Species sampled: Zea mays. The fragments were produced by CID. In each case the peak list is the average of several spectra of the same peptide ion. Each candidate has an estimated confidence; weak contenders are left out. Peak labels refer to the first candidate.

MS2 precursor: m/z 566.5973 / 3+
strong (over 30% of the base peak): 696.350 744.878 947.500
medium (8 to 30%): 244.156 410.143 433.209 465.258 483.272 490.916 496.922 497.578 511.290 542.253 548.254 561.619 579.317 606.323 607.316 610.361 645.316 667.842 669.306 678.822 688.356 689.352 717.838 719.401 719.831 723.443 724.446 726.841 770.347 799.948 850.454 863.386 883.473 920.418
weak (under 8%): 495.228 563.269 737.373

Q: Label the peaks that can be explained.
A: 511.290 -> y4+; 610.361 -> y5+; 723.443 -> y6+; 883.473 -> y7+; 645.316 -> y10++; 726.841 -> y11++; 717.838 -> y11-H2O++

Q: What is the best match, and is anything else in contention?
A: NMYDQYC(cam)LVNHLK
ID confidence: high, 99%

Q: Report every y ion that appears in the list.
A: y4, y5, y6, y7, y10 and y11.

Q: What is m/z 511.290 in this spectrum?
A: m/z 511.290: y4+, the last 4 residues (NHLK), charge 1+.